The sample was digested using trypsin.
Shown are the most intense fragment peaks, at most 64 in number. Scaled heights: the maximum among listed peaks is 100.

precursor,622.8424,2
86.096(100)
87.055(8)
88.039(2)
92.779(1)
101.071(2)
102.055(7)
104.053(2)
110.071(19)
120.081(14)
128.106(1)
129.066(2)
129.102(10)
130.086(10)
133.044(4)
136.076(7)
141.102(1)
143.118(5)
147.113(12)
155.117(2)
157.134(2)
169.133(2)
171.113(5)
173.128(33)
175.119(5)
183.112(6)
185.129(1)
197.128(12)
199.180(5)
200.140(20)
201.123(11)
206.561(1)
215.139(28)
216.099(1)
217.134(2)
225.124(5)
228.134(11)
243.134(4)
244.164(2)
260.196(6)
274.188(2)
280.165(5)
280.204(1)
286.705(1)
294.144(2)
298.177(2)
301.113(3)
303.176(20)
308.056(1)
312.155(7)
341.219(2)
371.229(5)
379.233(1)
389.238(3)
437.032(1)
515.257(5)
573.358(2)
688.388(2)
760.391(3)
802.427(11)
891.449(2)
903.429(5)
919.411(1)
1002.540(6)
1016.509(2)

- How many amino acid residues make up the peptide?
  11 residues long.

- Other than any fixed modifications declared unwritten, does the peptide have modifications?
  No modifications to list.

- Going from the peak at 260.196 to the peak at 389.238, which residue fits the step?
  Measured gap 129.042 versus residue mass 129.043: a match to glutamate (E).

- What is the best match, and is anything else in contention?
  ELSLNDAIEIK (99%)

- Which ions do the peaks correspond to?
  86.096 = Imm-L/I; 173.128 = LS-CO internal; 215.139 = a2; 200.140 = LN-CO internal; 147.113 = y1; 201.123 = LS internal; 802.427 = y7; 228.134 = LN internal; 129.102 = y1-H2O; 130.086 = y1-NH3; 87.055 = Imm-N; 312.155 = b3-H2O; 102.055 = a1; 260.196 = y2; 183.112 = LS-H2O internal; 1002.540 = y9; 225.124 = b2-H2O; 371.229 = y3-H2O; 243.134 = b2; 389.238 = y3; 301.113 = NDA internal; 573.358 = y5; 157.134 = AI-CO internal; 688.388 = y6; 88.039 = Imm-D; 185.129 = AI internal